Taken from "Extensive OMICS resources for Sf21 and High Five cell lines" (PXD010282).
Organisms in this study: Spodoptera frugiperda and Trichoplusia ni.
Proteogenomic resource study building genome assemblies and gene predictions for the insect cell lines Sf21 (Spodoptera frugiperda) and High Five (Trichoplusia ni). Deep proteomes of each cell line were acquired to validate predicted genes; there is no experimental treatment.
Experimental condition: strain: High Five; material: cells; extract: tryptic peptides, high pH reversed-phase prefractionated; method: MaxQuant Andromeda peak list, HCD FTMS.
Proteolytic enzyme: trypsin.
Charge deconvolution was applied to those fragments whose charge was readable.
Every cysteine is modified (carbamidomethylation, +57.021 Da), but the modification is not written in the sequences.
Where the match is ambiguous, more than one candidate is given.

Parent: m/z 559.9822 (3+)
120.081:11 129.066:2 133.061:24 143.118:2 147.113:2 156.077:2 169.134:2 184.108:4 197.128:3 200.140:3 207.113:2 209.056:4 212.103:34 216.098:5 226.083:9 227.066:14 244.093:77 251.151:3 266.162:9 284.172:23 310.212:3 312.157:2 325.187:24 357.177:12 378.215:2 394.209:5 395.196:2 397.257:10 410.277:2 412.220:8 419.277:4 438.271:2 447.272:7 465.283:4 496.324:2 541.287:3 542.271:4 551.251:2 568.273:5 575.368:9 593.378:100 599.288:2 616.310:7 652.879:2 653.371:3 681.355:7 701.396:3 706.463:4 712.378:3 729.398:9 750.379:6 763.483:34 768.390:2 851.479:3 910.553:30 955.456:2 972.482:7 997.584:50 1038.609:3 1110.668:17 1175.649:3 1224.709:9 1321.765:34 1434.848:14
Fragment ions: y1 +K = 147.113, y2 +H = 284.172, y3 +I = 397.257, y4 +V = 496.324, y5 +P = 593.378, y6 +I = 706.463, y7 +G = 763.483, y8 +F = 910.553, y9 +S = 997.584, y10 +I = 1110.668, y11 +N = 1224.709, y12 +P = 1321.765, y13 +L = 1434.848, b2 +DQ = 244.093, b3 +L = 357.177, b5 +PN = 568.273, b6 +I = 681.355, b7 +S = 768.390, b9 +FG = 972.482, y2-H2O = 266.162, b2-H2O = 226.083, b2-NH3 = 227.066, b5-NH3 = 551.251, b7-H2O = 750.379, b9-NH3 = 955.456, a2 = 216.098, internal PV-CO = 169.134, internal PN-CO = 184.108, internal PV = 197.128, internal PN = 212.103, internal IH = 251.151, internal IPV = 310.212, internal LPN = 325.187, internal PNIS = 412.220, internal LPNI = 438.271, internal PVIH = 447.272, internal PNISFG = 616.310, imm F = 120.081
Leading candidate: DQLPNISFGIPVIHK 0.99
Matched intensity: 85% | Bond coverage: 13 of 14 | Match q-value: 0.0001 | From protein: Nuclear pore complex protein Nup153 (LOC113506133, A0A7E5WVF1) | Location: 403-417 | Protein's organism: Trichoplusia ni | Neutral mass: 1676.925 Da | Order not shown by the fragments: D1-Q2